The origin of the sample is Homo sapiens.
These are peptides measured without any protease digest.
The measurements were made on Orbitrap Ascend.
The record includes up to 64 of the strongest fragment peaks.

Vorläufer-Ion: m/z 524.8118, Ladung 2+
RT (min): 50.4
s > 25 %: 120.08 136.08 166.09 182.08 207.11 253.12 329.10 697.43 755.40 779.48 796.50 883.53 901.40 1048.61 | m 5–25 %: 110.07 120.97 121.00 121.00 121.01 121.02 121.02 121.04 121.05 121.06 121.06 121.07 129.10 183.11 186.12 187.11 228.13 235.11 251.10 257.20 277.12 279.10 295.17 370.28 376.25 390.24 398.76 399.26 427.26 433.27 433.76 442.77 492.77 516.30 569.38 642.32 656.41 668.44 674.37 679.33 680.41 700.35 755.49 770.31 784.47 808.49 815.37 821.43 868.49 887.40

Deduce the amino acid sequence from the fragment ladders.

For precursor m/z 524.8118 and charge 2+: neutral mass 1047.609 Da.

b ladder, starting at 1.007 for a proton, read from the N-terminus:
b2 257.20: +256.19 = maybe K + K
b(n) 569.38: +312.18 = residues not identified by this step
b(n) 697.43: +128.05 = Q
b(n) 796.50: +99.07 = V
b(n) 883.53: +87.03 = S
From the last b ion up to MH+ less water: 147.08 = F

Partial sequence: [gap 256.19][gap 312.18]QVSF.

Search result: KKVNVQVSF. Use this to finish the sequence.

256.19 Da is KK, whose residues add up to 256.190.
312.18 Da is VNV, whose residues add up to 312.180.
The peptide's calculated mass is 1047.608 Da.

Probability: 99%
Explained peaks: 120.08 is immonium F | 166.09 is y(1)+ | 187.11 is internal VS | 228.13 is internal VQ | 235.11 is y(2)-H2O+ | 253.12 is y(2)+ | 257.20 is b(2)+ | 390.24 is b(7)-NH3++ | 398.76 is b(7)++ | 433.27 is b(8)-H2O++ | 433.76 is b(8)-NH3++ | 516.30 is precursor-NH3++ | 569.38 is b(5)+ | 680.41 is b(6)-NH3+ | 697.43 is b(6)+ | 779.48 is b(7)-NH3+ | 796.50 is b(7)+ | 883.53 is b(8)+ | 1048.61 is precursor+